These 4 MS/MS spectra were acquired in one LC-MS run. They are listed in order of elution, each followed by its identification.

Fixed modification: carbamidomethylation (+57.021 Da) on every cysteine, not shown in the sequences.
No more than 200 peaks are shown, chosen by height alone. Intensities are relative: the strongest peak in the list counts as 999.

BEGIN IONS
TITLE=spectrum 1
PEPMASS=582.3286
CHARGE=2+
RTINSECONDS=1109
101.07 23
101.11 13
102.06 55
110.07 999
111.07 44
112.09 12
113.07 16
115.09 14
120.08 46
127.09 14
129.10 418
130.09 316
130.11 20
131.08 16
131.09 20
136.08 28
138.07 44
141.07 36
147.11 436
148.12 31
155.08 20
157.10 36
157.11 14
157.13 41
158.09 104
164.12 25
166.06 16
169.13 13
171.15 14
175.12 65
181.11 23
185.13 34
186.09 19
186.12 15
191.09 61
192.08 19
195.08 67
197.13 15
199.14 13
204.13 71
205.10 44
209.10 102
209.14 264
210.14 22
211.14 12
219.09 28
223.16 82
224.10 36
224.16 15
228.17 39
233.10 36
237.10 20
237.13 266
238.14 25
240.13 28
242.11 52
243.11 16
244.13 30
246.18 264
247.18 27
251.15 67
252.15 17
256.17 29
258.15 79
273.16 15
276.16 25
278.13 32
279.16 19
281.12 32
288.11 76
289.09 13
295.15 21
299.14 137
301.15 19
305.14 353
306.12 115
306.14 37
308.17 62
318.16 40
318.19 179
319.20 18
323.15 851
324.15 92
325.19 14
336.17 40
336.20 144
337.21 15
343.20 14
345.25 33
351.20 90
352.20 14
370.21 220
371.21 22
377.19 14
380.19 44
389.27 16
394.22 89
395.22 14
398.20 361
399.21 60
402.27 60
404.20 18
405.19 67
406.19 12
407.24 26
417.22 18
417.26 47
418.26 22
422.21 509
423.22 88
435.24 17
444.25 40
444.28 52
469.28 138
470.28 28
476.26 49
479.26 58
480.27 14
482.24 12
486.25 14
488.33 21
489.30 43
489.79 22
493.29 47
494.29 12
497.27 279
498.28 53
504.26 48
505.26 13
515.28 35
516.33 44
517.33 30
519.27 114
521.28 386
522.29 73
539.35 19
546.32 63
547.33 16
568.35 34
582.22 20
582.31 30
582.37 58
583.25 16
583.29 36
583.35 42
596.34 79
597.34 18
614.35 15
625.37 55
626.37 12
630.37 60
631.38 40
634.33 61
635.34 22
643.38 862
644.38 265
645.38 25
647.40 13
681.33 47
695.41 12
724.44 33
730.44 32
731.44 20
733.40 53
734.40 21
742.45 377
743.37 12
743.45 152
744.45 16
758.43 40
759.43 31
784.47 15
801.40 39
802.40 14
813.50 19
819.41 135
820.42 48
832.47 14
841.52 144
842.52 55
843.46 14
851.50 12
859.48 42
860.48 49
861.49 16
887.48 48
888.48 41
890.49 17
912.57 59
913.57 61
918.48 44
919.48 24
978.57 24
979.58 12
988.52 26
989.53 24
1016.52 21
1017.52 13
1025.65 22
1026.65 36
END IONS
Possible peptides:
1. NAHVVPGSGVVK (near certain)
Modifications: none; Chemical formula: C51H86N16O15; From protein: Uridine 5'-monophosphate synthase (UMPS, P11172); Residues: 341-352; Taxon: Homo sapiens; Order taken from the database: N1-A2
Assignments:
mz,ion
101.11,imm. K
110.07,imm. H
111.07,imm. H iso1
127.09,int(PG-CO)
129.10,y1-H2O
130.09,y1-NH3
130.11,y1-H2O iso1
131.09,y1-NH3 iso1
147.11,y1
148.12,y1 iso1
155.08,int(PG)
157.10,int(GV)
158.09,a2
169.13,int(VP-CO)
171.15,int(VV-CO)
181.11,int(AH-CO)
186.09,b2
197.13,int(VP)
199.14,int(VV)
209.10,int(AH)
209.14,int(HV-CO)
210.14,int(HV-CO) iso1
224.10,int(PGS-H2O)
228.17,y2-H2O
237.13,int(HV)
238.14,int(HV) iso1
242.11,int(PGS)
244.13,int(SGV)
246.18,y2
247.18,y2 iso1
256.17,int(GVV)
295.15,a3
299.14,int(PGSG)
301.15,int(GSGV)
305.14,b3-H2O
306.12,b3-NH3
306.14,b3-H2O iso1
308.17,int(AHV)
323.15,b3
324.15,b3 iso1
336.20,int(HVV)
337.21,int(HVV) iso1
343.20,int(SGVV)
345.25,y3
394.22,a4
395.22,a4 iso1
398.20,int(PGSGV)
399.21,int(PGSGV) iso1
402.27,y4
404.20,b4-H2O
405.19,b4-NH3
406.19,b4-NH3 iso1
407.24,int(AHVV)
422.21,b4
423.22,b4 iso1
489.30,y5
489.79,y10^2
493.29,a5
494.29,a5 iso1
497.27,int(PGSGVV)
498.28,int(PGSGVV) iso1
504.26,b5-NH3
505.26,b5-NH3 iso1
521.28,b5
522.29,b5 iso1
546.32,y6
547.33,y6 iso1
625.37,y7-H2O
626.37,y7-H2O iso1
643.38,y7
644.38,y7 iso1
645.38,y7 iso2
724.44,y8-H2O
742.45,y8
743.45,y8 iso1
744.45,y8 iso2
801.40,b9-H2O
802.40,b9-H2O iso1
819.41,b9
820.42,b9 iso1
841.52,y9
842.52,y9 iso1
890.49,a10
918.48,b10
919.48,b10 iso1
978.57,y10
979.58,y10 iso1

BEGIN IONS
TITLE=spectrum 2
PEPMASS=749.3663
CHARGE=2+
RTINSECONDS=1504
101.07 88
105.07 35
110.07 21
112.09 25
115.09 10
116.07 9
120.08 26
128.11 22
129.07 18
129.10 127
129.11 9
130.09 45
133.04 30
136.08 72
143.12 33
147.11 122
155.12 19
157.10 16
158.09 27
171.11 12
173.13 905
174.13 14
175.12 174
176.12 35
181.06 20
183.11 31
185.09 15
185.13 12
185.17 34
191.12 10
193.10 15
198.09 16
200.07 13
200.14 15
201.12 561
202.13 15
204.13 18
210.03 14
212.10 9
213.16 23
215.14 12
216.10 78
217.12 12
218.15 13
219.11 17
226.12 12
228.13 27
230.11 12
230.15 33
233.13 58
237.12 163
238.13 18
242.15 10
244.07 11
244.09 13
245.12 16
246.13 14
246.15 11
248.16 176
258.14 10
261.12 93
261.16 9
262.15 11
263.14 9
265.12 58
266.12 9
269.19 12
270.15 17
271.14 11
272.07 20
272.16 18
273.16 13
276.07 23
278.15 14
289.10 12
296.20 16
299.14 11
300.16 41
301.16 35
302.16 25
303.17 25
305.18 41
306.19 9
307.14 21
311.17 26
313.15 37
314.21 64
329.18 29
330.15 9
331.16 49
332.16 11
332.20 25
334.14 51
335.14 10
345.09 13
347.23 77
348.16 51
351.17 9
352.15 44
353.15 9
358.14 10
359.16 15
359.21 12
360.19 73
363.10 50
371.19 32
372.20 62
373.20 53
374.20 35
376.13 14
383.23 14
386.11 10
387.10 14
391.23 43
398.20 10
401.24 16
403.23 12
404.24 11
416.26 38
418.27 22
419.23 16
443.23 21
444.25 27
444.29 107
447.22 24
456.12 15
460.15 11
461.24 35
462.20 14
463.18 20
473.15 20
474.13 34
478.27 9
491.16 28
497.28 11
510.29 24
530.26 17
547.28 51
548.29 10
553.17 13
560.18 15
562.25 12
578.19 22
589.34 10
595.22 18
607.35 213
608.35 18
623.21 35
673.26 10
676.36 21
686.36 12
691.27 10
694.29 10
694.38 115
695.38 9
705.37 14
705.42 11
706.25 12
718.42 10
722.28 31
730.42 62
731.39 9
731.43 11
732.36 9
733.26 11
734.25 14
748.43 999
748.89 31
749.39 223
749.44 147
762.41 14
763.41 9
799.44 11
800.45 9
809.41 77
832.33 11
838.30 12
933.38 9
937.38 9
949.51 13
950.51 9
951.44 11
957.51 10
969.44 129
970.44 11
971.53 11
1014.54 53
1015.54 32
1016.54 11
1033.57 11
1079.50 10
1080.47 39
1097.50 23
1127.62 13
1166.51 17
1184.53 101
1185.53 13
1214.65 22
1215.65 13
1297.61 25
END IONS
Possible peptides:
1. TVLSQCDSPYVTK (near certain)
Modifications: only the fixed ones; Chemical formula: C64H104N16O23S; From protein: Serine/threonine-protein kinase 24 (STK24, Q9Y6E0); Residues: 84-96; Taxon: Homo sapiens; Order taken from the database: T1-V2
Assignments:
mz,ion
101.07,imm. Q
129.10,y1-H2O
130.09,y1-NH3
133.04,imm. C(cam)
136.08,imm. Y
147.11,y1
157.10,int(SP-CO)
173.13,a2
174.13,a2 iso1
183.11,b2-H2O
185.09,int(SP)
185.17,int(VL-CO)
198.09,int(SQ-H2O)
201.12,b2
202.13,b2 iso1
213.16,int(VL)
216.10,int(SQ)
230.15,y2-H2O
233.13,int(PY-CO)
248.16,y2
261.12,int(PY)
263.14,int(YV)
276.07,int(CD)
289.10,int(QC)
296.20,b3-H2O
311.17,int(LSQ-H2O)
314.21,b3
329.18,int(LSQ)
330.15,int(SPY-H2O)
345.09,int(CDS-H2O)
347.23,y3
348.16,int(SPY)
360.19,int(PYV)
363.10,int(CDS)
376.13,int(SQC)
383.23,b4-H2O
401.24,b4
447.22,int(SPYV)
460.15,int(CDSP)
461.24,int(PYVT)
463.18,int(DSPY)
491.16,int(SQCD)
510.29,y4
589.34,y5-H2O
607.35,y5
608.35,y5 iso1
676.36,y6-H2O
694.38,y6
695.38,y6 iso1
809.41,y7
969.44,y8
970.44,y8 iso1
1080.47,y9-NH3
1097.50,y9
1166.51,y10-H2O
1184.53,y10
1185.53,y10 iso1
1297.61,y11

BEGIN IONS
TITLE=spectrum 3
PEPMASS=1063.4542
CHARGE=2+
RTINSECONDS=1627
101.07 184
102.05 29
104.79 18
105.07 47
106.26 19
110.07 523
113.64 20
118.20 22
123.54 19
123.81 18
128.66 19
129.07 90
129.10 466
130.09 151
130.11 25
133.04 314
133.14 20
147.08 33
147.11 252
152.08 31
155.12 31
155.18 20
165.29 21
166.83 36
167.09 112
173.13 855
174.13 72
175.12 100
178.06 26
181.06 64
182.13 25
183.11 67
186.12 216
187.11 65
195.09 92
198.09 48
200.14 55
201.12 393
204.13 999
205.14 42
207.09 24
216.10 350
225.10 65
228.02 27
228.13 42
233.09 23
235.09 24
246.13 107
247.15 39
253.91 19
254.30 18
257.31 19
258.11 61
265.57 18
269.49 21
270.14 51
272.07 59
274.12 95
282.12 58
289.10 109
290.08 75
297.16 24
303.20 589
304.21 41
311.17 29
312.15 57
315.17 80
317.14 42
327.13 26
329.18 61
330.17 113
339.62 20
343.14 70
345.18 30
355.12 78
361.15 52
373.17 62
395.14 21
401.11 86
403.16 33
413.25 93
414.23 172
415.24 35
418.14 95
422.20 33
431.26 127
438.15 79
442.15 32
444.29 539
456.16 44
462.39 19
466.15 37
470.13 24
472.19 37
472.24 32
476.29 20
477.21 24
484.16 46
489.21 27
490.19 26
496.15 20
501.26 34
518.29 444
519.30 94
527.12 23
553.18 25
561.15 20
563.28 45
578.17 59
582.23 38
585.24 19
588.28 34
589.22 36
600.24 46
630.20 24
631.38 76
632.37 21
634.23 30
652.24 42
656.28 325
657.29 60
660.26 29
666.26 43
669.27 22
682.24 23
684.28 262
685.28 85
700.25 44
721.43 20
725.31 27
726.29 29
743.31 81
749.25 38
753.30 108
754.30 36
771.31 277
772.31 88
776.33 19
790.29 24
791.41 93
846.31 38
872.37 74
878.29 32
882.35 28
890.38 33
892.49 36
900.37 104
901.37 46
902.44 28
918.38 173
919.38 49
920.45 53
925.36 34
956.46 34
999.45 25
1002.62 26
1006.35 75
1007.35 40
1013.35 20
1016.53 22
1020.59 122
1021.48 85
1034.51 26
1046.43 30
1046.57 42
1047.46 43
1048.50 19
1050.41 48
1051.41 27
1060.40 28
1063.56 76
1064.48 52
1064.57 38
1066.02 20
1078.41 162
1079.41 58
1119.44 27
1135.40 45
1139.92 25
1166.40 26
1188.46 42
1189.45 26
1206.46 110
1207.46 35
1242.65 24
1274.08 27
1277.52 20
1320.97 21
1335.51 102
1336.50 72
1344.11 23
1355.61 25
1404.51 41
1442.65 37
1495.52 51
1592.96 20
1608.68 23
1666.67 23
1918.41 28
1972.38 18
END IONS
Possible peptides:
1. SIECGHSFCQECISQVGK (near certain)
Modifications: only the fixed ones; Chemical formula: C86H136N26O31S3; From protein: E3 ubiquitin-protein ligase TRIM21 (TRIM21, P19474); Residues: 28-45; Taxon: Homo sapiens; Order taken from the database: S1-I2, C4-H6
Assignments:
mz,ion
101.07,imm. Q
102.05,imm. E
110.07,imm. H
129.10,y1-H2O
130.09,y1-NH3
130.11,y1-H2O iso1
133.04,imm. C(cam)
147.11,y1
167.09,int(GH-CO)
173.13,a2
174.13,a2 iso1
183.11,b2-H2O
186.12,y2-H2O
187.11,y2-NH3
195.09,int(GH)
198.09,int(SQ-H2O)
200.14,int(QV-CO)
201.12,b2
204.13,y2
205.14,y2 iso1
207.09,int(HS-H2O)
216.10,int(SQ)
225.10,int(HS)
228.13,int(QV)
246.13,int(CI-CO)
258.11,int(QE)
272.07,int(EC-H2O)
274.12,int(CI)
282.12,int(GHS)
289.10,int(CQ)
290.08,int(EC)
297.16,int(SQV-H2O)
303.20,y3
304.21,y3 iso1
311.17,int(ISQ-H2O)
312.15,b3-H2O
315.17,int(SQV)
329.18,int(ISQ)
330.17,b3
343.14,int(CIS-H2O)
355.12,int(CGH)
361.15,int(CIS)
395.14,int(SFC)
403.16,int(IEC)
413.25,y4-H2O
414.23,y4-NH3
415.24,y4-NH3 iso1
418.14,int(CQE)
431.26,y4
442.15,int(CGHS)
472.19,b4-H2O
484.16,int(ECGH)
489.21,int(CISQ)
501.26,y5-NH3
518.29,y5
519.30,y5 iso1
578.17,int(CQEC)
631.38,y6
632.37,y6 iso1
656.28,a6
657.29,a6 iso1
666.26,b6-H2O
684.28,b6
685.28,b6 iso1
743.31,a7
753.30,b7-H2O
754.30,b7-H2O iso1
771.31,b7
772.31,b7 iso1
791.41,y7
890.38,a8
900.37,b8-H2O
901.37,b8-H2O iso1
902.44,y8-H2O
918.38,b8
919.38,b8 iso1
920.45,y8
1048.50,y9
1050.41,a9
1051.41,a9 iso1
1060.40,b9-H2O
1078.41,b9
1079.41,b9 iso1
1188.46,b10-H2O
1189.45,b10-H2O iso1
1206.46,b10
1207.46,b10 iso1
1335.51,b11
1355.61,y11
1442.65,y12
1495.52,b12

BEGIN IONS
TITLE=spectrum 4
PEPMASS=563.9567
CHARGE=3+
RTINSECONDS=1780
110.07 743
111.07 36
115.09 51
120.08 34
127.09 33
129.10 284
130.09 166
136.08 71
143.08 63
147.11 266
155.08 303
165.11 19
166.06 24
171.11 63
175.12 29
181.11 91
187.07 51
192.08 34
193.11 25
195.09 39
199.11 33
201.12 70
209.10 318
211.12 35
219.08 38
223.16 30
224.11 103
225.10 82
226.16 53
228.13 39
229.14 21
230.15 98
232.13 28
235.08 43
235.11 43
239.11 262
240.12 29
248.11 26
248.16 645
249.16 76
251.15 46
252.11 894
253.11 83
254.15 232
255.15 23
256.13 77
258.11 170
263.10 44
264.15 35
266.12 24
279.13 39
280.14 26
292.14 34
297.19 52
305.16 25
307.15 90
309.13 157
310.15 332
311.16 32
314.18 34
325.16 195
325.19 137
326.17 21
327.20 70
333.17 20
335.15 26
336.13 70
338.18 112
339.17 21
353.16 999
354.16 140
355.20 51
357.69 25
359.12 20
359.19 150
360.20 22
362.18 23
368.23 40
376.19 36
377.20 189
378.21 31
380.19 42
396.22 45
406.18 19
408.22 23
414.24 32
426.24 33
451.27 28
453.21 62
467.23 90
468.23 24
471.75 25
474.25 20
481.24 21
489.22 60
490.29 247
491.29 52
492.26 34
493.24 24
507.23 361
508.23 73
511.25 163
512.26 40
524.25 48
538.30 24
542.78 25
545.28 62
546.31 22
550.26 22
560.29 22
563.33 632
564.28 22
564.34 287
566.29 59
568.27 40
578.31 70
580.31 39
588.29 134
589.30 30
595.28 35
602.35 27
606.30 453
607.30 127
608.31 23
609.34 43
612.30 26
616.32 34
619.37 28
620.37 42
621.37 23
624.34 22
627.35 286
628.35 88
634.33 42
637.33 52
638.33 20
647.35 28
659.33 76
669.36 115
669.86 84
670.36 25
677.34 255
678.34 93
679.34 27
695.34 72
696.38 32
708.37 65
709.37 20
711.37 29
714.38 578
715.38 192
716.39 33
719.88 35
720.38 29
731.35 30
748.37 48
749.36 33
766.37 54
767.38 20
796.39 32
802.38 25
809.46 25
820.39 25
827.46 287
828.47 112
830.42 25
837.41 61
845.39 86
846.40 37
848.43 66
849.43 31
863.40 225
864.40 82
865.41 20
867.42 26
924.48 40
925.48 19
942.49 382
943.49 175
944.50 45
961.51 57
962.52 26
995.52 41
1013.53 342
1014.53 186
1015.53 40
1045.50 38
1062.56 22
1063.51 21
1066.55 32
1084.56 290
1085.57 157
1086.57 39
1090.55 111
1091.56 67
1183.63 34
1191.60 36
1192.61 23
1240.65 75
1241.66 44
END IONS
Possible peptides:
1. [+43.0058]-AHTPGVAADLSHIETK (near certain)
Modifications: carbamylation on the N-terminus; Chemical formula: C72H116N22O25; From protein: Malate dehydrogenase, mitochondrial (MDH2, P40926); Residues: 59-74; Taxon: Homo sapiens; Order taken from the database: A1-H2
Assignments:
mz,ion
110.07,imm. H
111.07,imm. H iso1
115.09,int(AA-CO)
127.09,int(PG-CO)
129.10,y1-H2O
130.09,y1-NH3
143.08,int(AA)
147.11,y1
155.08,int(PG)
171.11,int(VA)
187.07,int(AD)
199.11,int(TP)
201.12,int(LS)
211.12,int(HT-CO)
223.16,int(HI-CO)
224.11,a2
225.10,int(SH)
228.13,int(GVA)
230.15,y2-H2O
239.11,int(HT)
240.12,int(HT) iso1
248.16,y2
249.16,y2 iso1
251.15,int(HI)
252.11,b2
253.11,b2 iso1
254.15,int(PGV)
255.15,int(PGV) iso1
256.13,int(TPG)
258.11,int(AAD)
314.18,y5^2
325.16,a3
325.19,int(PGVA)
326.17,a3 iso1
335.15,b3-H2O
338.18,int(LSH)
339.17,b7^2
353.16,b3
354.16,b3 iso1
355.20,int(TPGV)
357.69,y6^2
359.19,y3-H2O
360.20,y3-H2O iso1
362.18,int(HIE-H2O)
377.20,y3
378.21,y3 iso1
380.19,int(HIE)
396.22,int(PGVAA)
414.24,y7^2
451.27,int(LSHI)
453.21,int(DLSH)
467.23,int(SHIE)
468.23,int(SHIE) iso1
471.75,y8^2
481.24,int(HIET)
489.22,b5-H2O
490.29,y4
491.29,y4 iso1
507.23,b5
508.23,b5 iso1
511.25,int(PGVAAD)
512.26,int(PGVAAD) iso1
542.78,y10^2
578.31,a6
588.29,b6-H2O
589.30,b6-H2O iso1
606.30,b6
607.30,b6 iso1
608.31,b6 iso2
609.34,y5-H2O
627.35,y5
628.35,y5 iso1
659.33,b7-H2O
669.36,y13^2
669.86,y13^2 iso1
670.36,y13^2 iso2
677.34,b7
678.34,b7 iso1
679.34,b7 iso2
696.38,y6-H2O
711.37,y14-NH3^2
714.38,y6
715.38,y6 iso1
716.39,y6 iso2
719.88,y14^2
720.38,a8
748.37,b8
809.46,y7-H2O
827.46,y7
828.47,y7 iso1
845.39,b9-H2O
846.40,b9-H2O iso1
863.40,b9
864.40,b9 iso1
865.41,b9 iso2
924.48,y8-H2O
925.48,y8-H2O iso1
942.49,y8
943.49,y8 iso1
944.50,y8 iso2
995.52,y9-H2O
1013.53,y9
1014.53,y9 iso1
1015.53,y9 iso2
1045.50,b11-H2O
1063.51,b11
1066.55,y10-H2O
1084.56,y10
1085.57,y10 iso1
1086.57,y10 iso2
1183.63,y11
1240.65,y12
1241.66,y12 iso1

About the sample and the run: Sample source (organism): Homo sapiens. Experimental condition: clinical group: histologically normal; time: adult; material: monocytes; extract: basic reversed-phase peptide fractionation; method: basic reversed-phase fractionation, LTQ Orbitrap Velos; fraction: 16. Fragmentation = HCD.